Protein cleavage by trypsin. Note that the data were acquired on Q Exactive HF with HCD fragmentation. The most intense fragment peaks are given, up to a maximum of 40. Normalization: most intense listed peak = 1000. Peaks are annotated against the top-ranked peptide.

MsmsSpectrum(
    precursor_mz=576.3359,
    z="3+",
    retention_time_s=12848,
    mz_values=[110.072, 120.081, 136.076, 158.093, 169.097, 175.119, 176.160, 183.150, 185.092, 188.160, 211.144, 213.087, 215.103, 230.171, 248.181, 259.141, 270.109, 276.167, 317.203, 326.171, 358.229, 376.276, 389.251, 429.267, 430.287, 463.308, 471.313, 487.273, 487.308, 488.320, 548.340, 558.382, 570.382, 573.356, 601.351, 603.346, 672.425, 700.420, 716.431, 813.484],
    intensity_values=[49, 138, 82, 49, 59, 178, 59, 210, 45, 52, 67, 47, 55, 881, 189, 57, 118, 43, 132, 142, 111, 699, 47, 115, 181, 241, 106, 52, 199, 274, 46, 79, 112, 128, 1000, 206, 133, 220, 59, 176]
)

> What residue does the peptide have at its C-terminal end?
Arginine, symbol R.

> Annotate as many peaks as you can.
y1	175.119
y2	276.167
y3	389.251
y4	488.320
y5	603.346
y6	716.431
y7	813.484
b1	317.203
b2	430.287
b3	487.308
b4	601.351
b5	700.420
y1-17	158.093
y2-17	259.141
a4	573.356
a5	672.425
internal PL-28	183.150
internal DP-28	185.092
internal PL	211.144
internal DP	213.087
internal VD	215.103
internal DPL	326.171
tag ion	230.171

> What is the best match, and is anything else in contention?
[TMT6plex]-SLGNVVDPLDVLTR
Conf.: near certain
Alternative assignments: nothing close